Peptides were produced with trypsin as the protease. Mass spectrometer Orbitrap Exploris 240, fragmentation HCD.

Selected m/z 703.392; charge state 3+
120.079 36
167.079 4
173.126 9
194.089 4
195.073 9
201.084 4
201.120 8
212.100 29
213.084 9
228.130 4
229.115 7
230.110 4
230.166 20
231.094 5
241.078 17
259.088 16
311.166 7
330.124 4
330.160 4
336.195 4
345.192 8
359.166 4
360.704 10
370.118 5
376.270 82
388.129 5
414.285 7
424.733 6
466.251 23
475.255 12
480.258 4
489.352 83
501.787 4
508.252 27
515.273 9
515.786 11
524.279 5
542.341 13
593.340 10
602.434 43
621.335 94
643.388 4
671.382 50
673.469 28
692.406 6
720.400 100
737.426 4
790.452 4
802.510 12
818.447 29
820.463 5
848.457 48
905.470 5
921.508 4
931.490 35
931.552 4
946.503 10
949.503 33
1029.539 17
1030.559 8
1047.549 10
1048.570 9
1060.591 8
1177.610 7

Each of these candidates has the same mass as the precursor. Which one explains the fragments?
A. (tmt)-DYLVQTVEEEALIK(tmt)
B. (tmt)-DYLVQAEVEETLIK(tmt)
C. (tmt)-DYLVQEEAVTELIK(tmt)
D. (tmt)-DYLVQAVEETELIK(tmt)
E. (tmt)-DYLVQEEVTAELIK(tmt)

Select A ((tmt)-DYLVQTVEEEALIK(tmt)). Matched b and y ions: 15 for A, 9 for B, 9 for C, 8 for D and 9 for E.

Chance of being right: 0.99
Interpreted peaks:
173.126,internal-TV-CO
201.084,internal-EA
201.120,internal-TV
212.100,internal-QT-H2O
228.130,internal-VQ
229.115,internal-VE
230.110,internal-QT
230.166,intact tag
231.094,internal-EE-CO
241.078,internal-EE-H2O
259.088,internal-EE
330.124,internal-EEA
330.160,internal-TVE
345.192,b1
370.118,internal-EEE-H2O
376.270,y1
388.129,internal-EEE
480.258,a2
489.352,y2
508.252,b2
593.340,a3
602.434,y3
621.335,b3
673.469,y4
692.406,a4
720.400,b4
802.510,y5
820.463,a5
848.457,b5
921.508,a6
931.490,b6-H2O
931.552,y6
949.503,b6
1030.559,b7-H2O
1048.570,b7
1060.591,y7
1177.610,b8